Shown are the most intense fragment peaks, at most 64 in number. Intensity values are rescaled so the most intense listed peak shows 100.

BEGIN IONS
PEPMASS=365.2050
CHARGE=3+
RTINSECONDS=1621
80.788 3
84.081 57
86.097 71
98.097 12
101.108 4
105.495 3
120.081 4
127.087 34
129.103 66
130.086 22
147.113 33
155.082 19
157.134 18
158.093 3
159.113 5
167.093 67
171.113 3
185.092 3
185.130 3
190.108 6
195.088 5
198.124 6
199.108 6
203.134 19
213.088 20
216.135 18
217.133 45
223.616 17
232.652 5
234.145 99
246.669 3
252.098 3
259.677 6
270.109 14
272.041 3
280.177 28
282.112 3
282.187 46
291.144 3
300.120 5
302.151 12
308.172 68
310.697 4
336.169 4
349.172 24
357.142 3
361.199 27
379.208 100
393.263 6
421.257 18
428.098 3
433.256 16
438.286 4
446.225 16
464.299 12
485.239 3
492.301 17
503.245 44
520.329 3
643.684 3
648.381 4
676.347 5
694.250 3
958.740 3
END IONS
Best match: ALH[Carbamidomethyl]IVGPDSK
Confidence in the match: 80%
Also possible: [Carbamidomethyl]-ALHIVGPDSK 10%
Localization is not certain.
Fragment matches, assuming the first:
147.113 → y1
234.145 → y2
349.172 → y3
446.225 → y4
223.616 → y4^2
503.245 → y5
185.130 → b2
379.208 → b3
190.108 → b3^2
492.301 → b4
648.381 → b6
129.103 → y1-18
130.086 → y1-17
216.135 → y2-18
485.239 → y5-18
361.199 → b3-18
157.134 → a2
464.299 → a4
127.087 → int(GP-28)
155.082 → int(GP)
185.092 → int(PD-28)
213.088 → int(PD)
270.109 → int(GPD)
280.177 → int(LH[Carbamidomethyl]-28)
300.120 → int(PDS)
308.172 → int(LH[Carbamidomethyl])
357.142 → int(GPDS)
421.257 → int(LH[Carbamidomethyl]I)
84.081 → imm. K-17
86.097 → imm. L/I
101.108 → imm. K

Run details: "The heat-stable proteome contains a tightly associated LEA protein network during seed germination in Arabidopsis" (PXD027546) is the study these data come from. The sample originates from Arabidopsis thaliana. Heat-stable protein fraction (95 °C, 10 min); filter-aided urea digestion with trypsin/Lys-C; C18 desalting; nanoLC on a PepMap C18 25 cm column with a 120 min gradient; Q Exactive HF, data-dependent top-10 positive-mode acquisition. Conditions of this sample: strain: Col-0; genotype: wild type; extract: heat-stable protein fraction. The protease used was trypsin. Note that the data were acquired on Q Exactive HF with HCD fragmentation.